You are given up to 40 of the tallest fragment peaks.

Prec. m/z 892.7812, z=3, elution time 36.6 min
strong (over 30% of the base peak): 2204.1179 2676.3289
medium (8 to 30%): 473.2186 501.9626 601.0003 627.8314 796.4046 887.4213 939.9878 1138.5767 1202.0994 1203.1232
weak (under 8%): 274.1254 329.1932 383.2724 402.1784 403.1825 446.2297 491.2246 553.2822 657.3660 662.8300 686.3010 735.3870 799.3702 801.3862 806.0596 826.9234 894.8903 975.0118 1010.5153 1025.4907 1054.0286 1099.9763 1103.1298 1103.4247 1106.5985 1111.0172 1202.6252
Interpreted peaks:
329.1932,y3
657.3660,y6
826.9234,y14^2+
975.0118,y17^2+
1054.0286,y19^2+
2204.1179,y20
1202.0994,y22^2+
274.1254,b2
402.1784,b3
473.2186,b4
799.3702,b8
2676.3289,p
Shortlist:
* IC[Carbamidomethyl]QAPASAPQPENWQEIVAEKPGR 90%
Molecular formula: C116H182N34O37S
Calculated monoisotopic mass: 2675.3126 Da
Precursor error: +3.4 ppm
Cleavages seen: 9 of 23
Taxon: Brucella abortus
Neutral mass: 2675.322 Da
Order not shown by the fragments: I1-C2, A6-S7, P9-Q10, P11-V18, A19-K21, P22-R24

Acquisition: The sample under study is from Brucella abortus. The study characterises Mpc, a lipid transport complex with homology to the Mla and Pqi systems, in Brucella abortus, looking at its roles in envelope stress tolerance, macrophage survival and outer membrane vesicle lipid composition. This proteomics dataset is a Strep-tag pull-down of MpcA from a strain carrying chromosomal MpcA-StrepTag, used to identify its interaction partners. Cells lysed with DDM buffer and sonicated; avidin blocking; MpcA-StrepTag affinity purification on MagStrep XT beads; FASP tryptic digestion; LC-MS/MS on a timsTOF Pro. The proteins underwent trypsin digestion. Instrument used: timsTOF Pro.